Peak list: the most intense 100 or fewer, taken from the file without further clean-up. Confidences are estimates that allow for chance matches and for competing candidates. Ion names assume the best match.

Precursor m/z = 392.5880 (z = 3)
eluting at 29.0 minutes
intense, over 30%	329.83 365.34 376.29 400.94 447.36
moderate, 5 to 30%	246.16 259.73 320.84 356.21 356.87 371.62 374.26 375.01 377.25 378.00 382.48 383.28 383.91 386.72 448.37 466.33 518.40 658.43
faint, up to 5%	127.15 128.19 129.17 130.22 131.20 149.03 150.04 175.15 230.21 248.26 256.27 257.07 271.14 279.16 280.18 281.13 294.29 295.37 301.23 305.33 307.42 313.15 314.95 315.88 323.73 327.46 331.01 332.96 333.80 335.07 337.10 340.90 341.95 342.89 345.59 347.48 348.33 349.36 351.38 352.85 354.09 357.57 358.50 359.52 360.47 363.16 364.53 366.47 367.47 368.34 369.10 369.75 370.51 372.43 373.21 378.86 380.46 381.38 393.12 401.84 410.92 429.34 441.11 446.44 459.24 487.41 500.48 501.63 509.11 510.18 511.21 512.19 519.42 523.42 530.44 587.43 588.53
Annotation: 376.29 [y1], 447.36 [y2], 518.40 [y3], 259.73 [y3++], 530.44 [b3], 658.43 [b5], 329.83 [b5++], 365.34 [b6++], 400.94 [b7++], 320.84 [b5-H2O++], 356.21 [b6-H2O++], 386.72 [precursor-H2O+++], 377.25 [y1 isotope], 448.37 [y2 isotope], 519.42 [y3 isotope]
Proposed sequence: K[TMT6plex]TAGAAAK[TMT6plex] (confidence 0.70) / [TMT6plex]-KTAGAAAK[TMT6plex] (confidence 0.10) / something else (confidence 0.20)
Same sequence; the site is what is uncertain.

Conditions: The sample originates from Mus musculus. Conditions of this sample: strain: RAW 264.7; material: macrophage cells; extract: streptavidin enrichment of probe-crosslinked proteins. The digest was prepared with trypsin. For these spectra the fragmentation method was CID. Fragment m/z values are accurate only to about 0.5.